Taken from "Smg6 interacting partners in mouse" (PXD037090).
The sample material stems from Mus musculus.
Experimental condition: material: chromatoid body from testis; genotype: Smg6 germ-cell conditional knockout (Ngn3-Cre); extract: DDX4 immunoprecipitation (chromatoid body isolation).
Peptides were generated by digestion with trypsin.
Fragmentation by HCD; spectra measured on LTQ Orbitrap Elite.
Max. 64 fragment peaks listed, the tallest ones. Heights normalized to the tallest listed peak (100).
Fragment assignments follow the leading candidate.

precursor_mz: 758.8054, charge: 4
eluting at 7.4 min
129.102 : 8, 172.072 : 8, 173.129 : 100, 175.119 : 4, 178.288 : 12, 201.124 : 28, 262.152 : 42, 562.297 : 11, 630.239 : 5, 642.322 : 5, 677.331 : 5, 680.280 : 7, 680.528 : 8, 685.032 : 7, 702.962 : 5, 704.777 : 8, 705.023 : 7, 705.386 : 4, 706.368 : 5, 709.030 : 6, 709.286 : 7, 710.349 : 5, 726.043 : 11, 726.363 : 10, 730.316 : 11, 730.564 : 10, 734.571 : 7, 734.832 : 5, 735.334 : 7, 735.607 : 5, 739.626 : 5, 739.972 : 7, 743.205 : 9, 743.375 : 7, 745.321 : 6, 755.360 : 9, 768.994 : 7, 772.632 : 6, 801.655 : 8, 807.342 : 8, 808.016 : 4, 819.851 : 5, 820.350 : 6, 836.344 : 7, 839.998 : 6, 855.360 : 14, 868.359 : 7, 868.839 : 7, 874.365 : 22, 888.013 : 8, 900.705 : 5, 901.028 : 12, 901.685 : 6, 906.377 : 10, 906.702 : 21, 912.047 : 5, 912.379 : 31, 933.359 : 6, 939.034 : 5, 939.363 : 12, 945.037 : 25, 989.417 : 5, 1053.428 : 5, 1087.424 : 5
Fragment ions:
  173.129 a2
  175.119 y1
  201.124 b2
  262.152 y2
  562.297 y5
  630.239 y11^2+
  677.331 y6
  868.359 y15^2+
  906.702 y25^3+
  989.417 y9-98
  1087.424 y9
Call: SLNGGSDAQESNHPQHNGDS[Phospho]NEDGKDSR - favoured, 65%; or SLNGGSDAQES[Phospho]NHPQHNGDSNEDGKDSR - outside chance, 5%
The doubt is over which residue is modified.